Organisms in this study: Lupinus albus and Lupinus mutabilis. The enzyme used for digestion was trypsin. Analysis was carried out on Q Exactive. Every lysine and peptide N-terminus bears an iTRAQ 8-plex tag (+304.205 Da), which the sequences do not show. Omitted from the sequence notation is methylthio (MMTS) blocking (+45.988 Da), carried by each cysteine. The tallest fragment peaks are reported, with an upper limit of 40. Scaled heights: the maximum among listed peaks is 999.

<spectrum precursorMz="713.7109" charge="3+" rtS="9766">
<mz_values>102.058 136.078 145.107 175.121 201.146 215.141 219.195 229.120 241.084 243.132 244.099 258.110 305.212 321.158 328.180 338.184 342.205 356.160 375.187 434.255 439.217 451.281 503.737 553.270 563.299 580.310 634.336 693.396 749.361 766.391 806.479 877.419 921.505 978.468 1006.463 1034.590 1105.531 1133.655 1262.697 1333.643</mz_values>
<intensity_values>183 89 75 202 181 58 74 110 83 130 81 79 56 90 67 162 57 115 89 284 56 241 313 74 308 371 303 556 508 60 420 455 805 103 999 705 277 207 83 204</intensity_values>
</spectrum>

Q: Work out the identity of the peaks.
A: 1006.46 = b6, 921.51 = y7, 1034.59 = y8, 693.40 = y5, 749.36 = b4, 877.42 = b5, 806.48 = y6, 580.31 = y4, 563.30 = b2, 634.34 = b3, 434.26 = b1, 1105.53 = b7, 1133.66 = y9, 1333.64 = b9, 175.12 = y1, 338.18 = y2, 243.13 = internal LE, 229.12 = internal EV, 978.47 = a6, 321.16 = y2-NH3, 136.08 = imm(Y), 1262.70 = y10, 258.11 = internal QE, 215.14 = internal LE-CO, 342.21 = internal EVL, 305.21 = cleaved tag

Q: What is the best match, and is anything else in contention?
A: EEADQEVLDILELYR (99%)

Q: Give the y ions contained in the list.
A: y1, y2, y4, y5, y6, y7, y8, y9 and y10.

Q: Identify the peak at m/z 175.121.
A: The ion y1 gives the peak at m/z 175.121; it corresponds to the last residue (R), charge 1+.

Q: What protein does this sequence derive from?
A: proline--tRNA ligase (LLUT_LOCUS12231, A0AAV1WQV4, Lupinus luteus), residues 199 to 213.

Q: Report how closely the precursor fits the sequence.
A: Referenced to the computed m/z of 713.7089, the error is +2.7 ppm.